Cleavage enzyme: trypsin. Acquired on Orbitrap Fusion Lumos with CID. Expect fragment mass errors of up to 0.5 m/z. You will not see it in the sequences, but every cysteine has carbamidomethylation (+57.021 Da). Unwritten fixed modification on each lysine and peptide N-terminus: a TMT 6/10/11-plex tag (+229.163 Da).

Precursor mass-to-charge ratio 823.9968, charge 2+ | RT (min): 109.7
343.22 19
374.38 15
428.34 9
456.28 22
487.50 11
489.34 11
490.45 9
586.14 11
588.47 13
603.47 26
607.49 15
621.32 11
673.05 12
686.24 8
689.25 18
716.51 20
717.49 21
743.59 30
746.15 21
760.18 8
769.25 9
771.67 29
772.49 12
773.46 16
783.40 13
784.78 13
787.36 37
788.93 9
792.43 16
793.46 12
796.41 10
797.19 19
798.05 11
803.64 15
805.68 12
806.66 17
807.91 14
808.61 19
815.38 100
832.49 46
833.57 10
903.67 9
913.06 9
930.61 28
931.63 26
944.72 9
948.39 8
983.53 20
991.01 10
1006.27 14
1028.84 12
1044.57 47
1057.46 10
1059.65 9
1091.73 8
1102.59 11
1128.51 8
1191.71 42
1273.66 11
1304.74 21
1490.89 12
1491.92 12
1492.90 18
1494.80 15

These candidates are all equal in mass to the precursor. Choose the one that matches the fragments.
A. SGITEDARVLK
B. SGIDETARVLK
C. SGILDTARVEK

Chosen: A (SGITEDARVLK).

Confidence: firm
Interpreted peaks: y2+ = 489.34, y6+ = 930.61, b2+ = 374.38, b3+ = 487.50, b5+ = 717.49, b6+ = 832.49, y3+ or b4+ = 588.47, y7+ or b8+ = 1059.65, prec-H2O++ = 815.38, b6+ 13C = 833.57